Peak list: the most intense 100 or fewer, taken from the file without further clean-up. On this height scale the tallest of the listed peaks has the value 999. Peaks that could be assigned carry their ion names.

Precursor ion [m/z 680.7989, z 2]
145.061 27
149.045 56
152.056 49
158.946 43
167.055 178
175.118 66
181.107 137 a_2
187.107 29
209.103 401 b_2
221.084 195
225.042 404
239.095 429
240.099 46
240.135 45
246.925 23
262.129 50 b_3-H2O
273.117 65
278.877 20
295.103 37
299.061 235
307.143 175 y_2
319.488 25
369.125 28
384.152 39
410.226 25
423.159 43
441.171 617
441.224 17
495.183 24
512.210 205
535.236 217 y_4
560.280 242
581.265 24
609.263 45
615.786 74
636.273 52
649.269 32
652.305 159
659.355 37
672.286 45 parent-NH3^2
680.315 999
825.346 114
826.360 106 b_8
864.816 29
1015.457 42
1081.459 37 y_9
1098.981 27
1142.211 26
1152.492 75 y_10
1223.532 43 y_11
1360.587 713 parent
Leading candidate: HAAGNFNNPMC(cam)K, very strong
PTMs: carbamidomethylation on C11 | Explained intensity: 29% | Bonds covered: 5 of 11 | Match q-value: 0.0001 | Source protein: Probable succinyl-CoA:3-ketoacid coenzyme A transferase, mitochondrial (C05C10.3, Q09450) | Species: Caenorhabditis elegans | Observed mass: 1359.583 Da

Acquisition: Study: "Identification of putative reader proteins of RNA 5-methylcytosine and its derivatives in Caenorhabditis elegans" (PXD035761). The biological material was derived from Caenorhabditis elegans. Experimental condition: material: whole worm lysate, RNA bait pulldown; time: gravid adult; medium: NGM plates with E. coli HB101. Proteins were cut into peptides with trypsin. The data come from Q Exactive. Peaks come from MaxQuant's processed lists, in which most multiply charged fragments are given as 1+.